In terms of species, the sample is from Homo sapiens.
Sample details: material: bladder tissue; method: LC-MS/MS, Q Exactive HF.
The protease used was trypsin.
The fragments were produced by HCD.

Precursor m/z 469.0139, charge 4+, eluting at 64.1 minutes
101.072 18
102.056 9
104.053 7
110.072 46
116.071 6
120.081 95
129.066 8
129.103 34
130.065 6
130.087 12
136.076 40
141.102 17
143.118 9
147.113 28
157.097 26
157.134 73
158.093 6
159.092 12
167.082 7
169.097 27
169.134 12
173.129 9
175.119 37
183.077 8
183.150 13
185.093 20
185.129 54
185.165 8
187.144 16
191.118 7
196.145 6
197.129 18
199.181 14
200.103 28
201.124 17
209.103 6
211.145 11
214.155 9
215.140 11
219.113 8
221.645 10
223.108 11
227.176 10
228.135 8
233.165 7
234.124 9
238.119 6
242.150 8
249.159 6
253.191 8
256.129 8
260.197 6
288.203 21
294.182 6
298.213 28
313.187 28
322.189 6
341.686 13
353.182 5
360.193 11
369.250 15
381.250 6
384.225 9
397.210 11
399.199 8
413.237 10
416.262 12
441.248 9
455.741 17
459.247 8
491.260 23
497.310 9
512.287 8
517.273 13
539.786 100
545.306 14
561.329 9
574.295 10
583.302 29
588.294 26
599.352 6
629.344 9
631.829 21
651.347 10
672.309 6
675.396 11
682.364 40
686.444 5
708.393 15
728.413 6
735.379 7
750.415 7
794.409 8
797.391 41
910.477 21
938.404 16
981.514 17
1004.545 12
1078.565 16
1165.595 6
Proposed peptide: ALIAQLPSPAIDHEQLR with an M+1 precursor 90%
Modifications: none; Molecular formula: C83H138N24O25; Explained intensity: 59%; Bonds covered: 15 of 16; From protein: Microtubule-actin cross-linking factor 1, isoforms 6/7 (MACF1, O94854); Residues: 1928-1944; Measured neutral mass: 1872.026 Da (M+1 peak); Stretches of unproven order: A1-L2
Assigned peaks: 101.072 -> immonium Q; 102.056 -> immonium E; 110.072 -> immonium H; 141.102 -> internal-PA-28; 157.097 -> internal-PS-28; 157.134 -> a2; 158.093 -> y1-17; 167.082 -> internal-PS-18; 169.097 -> internal-PA; 175.119 -> y1; 183.150 -> internal-LP-28; 185.093 -> internal-PS; 185.129 -> b2; 199.181 -> internal-LI-28; 200.103 -> internal-AQ; 211.145 -> internal-LP; 214.155 -> internal-QL-28; 227.176 -> internal-LI; 238.119 -> internal-SPA-18; 242.150 -> internal-QL; 256.129 -> internal-SPA; 288.203 -> y2; 298.213 -> b3; 313.187 -> internal-IAQ; 341.686 -> y5^2+; 353.182 -> internal-PSPA; 360.193 -> y9^3+; 369.250 -> b4; 397.210 -> internal-PAID; 399.199 -> y6^2+; 416.262 -> y3; 455.741 -> y7^2+; 459.247 -> y12^3+; 491.260 -> y8^2+; 497.310 -> b5; 539.786 -> y9^2+; 545.306 -> y4; 574.295 -> y10-18^2+; 583.302 -> y10^2+; 631.829 -> y11^2+; 682.364 -> y5; 797.391 -> y6; 910.477 -> y7; 981.514 -> y8; 1078.565 -> y9; 1165.595 -> y10